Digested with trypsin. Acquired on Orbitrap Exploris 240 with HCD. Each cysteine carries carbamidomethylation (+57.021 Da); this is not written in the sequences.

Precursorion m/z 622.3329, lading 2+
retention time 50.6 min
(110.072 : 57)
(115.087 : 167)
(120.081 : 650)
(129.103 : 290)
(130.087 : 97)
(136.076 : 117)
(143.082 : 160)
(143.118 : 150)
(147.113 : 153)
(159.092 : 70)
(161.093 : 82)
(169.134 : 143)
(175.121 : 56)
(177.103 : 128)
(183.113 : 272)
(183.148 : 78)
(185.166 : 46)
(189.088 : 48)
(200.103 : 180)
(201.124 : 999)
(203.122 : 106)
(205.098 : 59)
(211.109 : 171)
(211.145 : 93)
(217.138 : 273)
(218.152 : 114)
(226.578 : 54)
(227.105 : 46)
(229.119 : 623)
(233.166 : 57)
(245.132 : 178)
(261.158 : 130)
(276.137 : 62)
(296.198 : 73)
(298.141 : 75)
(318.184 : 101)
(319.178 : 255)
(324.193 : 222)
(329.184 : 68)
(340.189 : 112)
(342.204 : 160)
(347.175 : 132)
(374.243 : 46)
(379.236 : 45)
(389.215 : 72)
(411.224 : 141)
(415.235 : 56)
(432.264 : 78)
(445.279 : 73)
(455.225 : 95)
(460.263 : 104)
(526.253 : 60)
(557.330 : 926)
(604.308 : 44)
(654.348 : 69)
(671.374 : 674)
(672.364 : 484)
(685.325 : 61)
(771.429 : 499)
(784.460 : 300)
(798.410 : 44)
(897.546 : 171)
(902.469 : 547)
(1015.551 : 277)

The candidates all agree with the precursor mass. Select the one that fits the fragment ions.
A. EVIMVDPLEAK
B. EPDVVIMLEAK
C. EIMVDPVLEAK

Option A: EVIMVDPLEAK. Totals of matched b and y ions: 9 for A, 3 for B and 4 for C.

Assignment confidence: secure
Fragment annotation: y1+ = 147.113; y2+ = 218.152; y5+ = 557.330; y6+ = 672.364; y7+ = 771.429; y8+ = 902.469; y9+ = 1015.551; b2+ = 229.119; b3+ = 342.204; y1-H2O+ = 129.103; y1-NH3+ = 130.087; y3-H2O+ = 329.184; y6-H2O+ = 654.348; b2-H2O+ = 211.109; b3-H2O+ = 324.193; a2+ = 201.124; internal PL-CO = 183.148; internal PL = 211.145; internal IM-CO = 217.138; internal IM = 245.132; internal PLE = 340.189; internal PLEA = 411.224